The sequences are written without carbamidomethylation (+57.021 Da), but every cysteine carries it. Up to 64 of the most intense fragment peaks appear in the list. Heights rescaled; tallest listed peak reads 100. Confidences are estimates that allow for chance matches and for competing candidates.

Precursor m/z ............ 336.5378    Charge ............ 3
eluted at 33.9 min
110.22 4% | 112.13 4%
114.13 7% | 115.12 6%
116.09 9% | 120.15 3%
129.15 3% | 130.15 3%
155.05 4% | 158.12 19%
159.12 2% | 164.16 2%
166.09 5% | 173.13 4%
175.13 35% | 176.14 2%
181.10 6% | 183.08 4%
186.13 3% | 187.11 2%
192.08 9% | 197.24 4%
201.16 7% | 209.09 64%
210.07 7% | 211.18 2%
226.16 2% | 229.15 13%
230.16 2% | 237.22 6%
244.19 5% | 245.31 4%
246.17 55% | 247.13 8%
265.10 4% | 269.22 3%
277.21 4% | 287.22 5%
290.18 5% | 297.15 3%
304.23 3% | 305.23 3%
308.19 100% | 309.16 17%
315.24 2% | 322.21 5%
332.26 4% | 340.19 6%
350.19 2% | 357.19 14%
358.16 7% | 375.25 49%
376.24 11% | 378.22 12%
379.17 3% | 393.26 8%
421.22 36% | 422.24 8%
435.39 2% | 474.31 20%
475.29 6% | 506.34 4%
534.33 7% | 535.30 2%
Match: AHVLIVEAR (confident)
Modifications: none
Precursor mass error: -0.8 ppm
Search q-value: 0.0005
Observed mass: 1006.592 Da
Order taken from the database: A1-H2
Peak identities:
* 308.19 = b(3)
* 209.09 = b(2)
* 246.17 = y(2)
* 375.25 = y(3)
* 421.22 = b(4)
* 175.13 = y(1)
* 474.31 = y(4)
* 158.12 = y(1)-NH3
* 357.19 = y(3)-H2O
* 376.24 = y(3) isotope
* 192.08 = b(2)-NH3
* 422.24 = b(4) isotope
* 534.33 = b(5)
* 475.29 = y(4) isotope
* 181.10 = a(2)
* 535.30 = b(5) isotope

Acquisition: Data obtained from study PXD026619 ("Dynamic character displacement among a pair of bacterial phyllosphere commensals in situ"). Species in the dataset: Rhizobium sp. Leaf68 and Sphingomonas sp. Leaf257. The protease here was trypsin. Data were collected with HCD fragmentation on Orbitrap Fusion. The fragment scans are low resolution (about ±0.5 m/z).